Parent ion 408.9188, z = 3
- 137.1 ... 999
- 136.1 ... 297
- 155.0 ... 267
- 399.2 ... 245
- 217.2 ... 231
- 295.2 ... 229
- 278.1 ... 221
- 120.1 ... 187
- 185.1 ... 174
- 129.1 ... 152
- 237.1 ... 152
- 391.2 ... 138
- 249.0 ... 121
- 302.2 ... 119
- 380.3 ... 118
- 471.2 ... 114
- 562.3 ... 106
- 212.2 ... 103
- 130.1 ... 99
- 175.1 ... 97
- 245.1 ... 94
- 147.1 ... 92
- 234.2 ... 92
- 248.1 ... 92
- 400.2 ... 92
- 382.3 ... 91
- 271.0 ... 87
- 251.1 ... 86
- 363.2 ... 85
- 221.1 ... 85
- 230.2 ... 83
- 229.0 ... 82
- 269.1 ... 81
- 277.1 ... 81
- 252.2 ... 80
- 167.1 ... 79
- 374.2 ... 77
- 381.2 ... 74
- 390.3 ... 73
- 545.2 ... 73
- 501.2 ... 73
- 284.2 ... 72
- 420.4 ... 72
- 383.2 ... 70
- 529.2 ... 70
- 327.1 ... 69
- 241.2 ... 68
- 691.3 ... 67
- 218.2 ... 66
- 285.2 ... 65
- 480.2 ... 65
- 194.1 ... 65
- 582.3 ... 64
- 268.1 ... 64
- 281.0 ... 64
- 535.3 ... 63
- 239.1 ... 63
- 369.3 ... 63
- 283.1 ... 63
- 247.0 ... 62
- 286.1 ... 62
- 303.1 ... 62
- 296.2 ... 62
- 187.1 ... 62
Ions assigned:
| m/z | ion |
|---|---|
| 120.1 | immonium F |
| 137.1 | y1-H2O |
| 155.0 | y1 |
| 277.1 | b2-H2O |
| 278.1 | b2-NH3 |
| 284.2 | y2-H2O |
| 295.2 | b2 |
| 302.2 | y2 |
| 380.3 | a3 |
| 390.3 | b3-H2O |
| 391.2 | b3-NH3 |
| 399.2 | y3 |
| 400.2 | y3 isotope |
| 535.3 | y4 |
| 562.3 | b5 |
Top candidate: QR(+10.01)LPGQK(+8.01)PFK(+8.01) 99%
Formula: C37[13C]18H91N9[15N]8O13 | Calculated monoisotopic mass: 1223.7349 Da | Precursor mass error: -0.3 ppm | Explained intensity: 41% | Bond coverage: 6 of 9 | Species: Homo sapiens | Residues whose order the peaks leave open: Q1-R2, L3-G5

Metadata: Taxon: Homo sapiens. The spectra were recorded on Orbitrap Fusion. Fragment m/z values are accurate only to about 0.5.